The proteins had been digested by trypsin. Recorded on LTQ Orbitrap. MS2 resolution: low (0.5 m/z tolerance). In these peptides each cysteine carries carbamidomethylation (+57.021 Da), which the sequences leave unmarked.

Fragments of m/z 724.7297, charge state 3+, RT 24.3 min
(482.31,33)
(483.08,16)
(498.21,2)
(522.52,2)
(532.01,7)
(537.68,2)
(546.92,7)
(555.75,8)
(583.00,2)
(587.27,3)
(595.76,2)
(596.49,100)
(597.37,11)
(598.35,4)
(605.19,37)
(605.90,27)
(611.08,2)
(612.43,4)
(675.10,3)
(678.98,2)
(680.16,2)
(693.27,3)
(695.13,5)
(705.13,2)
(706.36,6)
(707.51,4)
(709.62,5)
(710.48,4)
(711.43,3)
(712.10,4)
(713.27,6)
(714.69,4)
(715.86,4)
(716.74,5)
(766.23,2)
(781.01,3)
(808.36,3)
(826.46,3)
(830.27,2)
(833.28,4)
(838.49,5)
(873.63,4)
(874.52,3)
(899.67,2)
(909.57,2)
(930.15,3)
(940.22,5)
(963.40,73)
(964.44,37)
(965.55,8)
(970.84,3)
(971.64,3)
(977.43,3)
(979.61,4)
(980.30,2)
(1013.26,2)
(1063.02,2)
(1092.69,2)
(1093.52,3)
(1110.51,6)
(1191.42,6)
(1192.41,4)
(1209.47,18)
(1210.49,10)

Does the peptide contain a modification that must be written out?
No modification to report.

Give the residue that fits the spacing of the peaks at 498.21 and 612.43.
The residue matching the gap of 114.22 is asparagine (N), residue mass 114.04.

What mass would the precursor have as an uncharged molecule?
Computed: 2171.167 Da. Method: (m/z − 1.00728) × 3.

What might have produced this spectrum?
TLVIANPVNSTVPICAEVFK
Certainty: 99%

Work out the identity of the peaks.
y8 at 963.40; y8^2 at 482.31; y18^2 at 979.61; b5 at 498.21; b6 +N at 612.43; b8 +PV at 808.36; b11 +NST at 1110.51; b12 +V at 1209.47; b12^2 at 605.19; b12-18^2 at 596.49; y8+i at 964.44; b12+i at 1210.49